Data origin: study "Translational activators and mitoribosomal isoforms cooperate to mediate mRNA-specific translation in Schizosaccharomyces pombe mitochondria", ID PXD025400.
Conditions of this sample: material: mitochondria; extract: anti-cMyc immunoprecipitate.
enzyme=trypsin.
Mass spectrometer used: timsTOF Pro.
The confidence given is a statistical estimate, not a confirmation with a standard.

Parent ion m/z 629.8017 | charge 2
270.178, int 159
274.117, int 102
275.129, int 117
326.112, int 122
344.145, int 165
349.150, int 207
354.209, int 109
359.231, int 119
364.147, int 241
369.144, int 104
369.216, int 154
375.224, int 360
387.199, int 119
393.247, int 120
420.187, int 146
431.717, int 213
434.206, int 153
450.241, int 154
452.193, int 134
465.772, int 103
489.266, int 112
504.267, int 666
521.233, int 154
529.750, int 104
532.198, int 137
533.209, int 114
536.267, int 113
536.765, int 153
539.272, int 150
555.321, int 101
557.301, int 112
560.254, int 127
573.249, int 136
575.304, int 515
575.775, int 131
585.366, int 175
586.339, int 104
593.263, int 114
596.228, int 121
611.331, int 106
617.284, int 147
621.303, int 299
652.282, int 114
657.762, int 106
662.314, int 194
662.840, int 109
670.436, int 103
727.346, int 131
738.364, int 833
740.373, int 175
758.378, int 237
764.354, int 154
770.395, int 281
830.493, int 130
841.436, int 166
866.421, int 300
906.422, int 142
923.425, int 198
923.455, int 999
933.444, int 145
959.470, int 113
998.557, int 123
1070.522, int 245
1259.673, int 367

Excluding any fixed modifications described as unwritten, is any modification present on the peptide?
Modifications to report: none.

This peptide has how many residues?
Peptide length = 11 residues.

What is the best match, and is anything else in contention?
STFGQYAELDK - high, 99%

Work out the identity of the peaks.
375.22 y(3) | 504.27 y(4) | 575.30 y(5) | 738.36 y(6) | 866.42 y(7) | 923.46 y(8) | 1070.52 y(9) | 521.23 b(5) | 557.30 y(5)-H2O | 906.42 y(8)-NH3 | 349.15 internal-GQY | 420.19 internal-GQYA | 434.21 internal-TFGQ

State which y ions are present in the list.
y3, y4, y5, y6, y7, y8 and y9.

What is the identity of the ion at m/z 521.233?
The ion at m/z 521.233 is b(5), corresponding to the first 5 residues (STFGQ), charge 1+.

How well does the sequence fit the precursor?
Theoretical m/z 629.8011; mass error +0.9 ppm.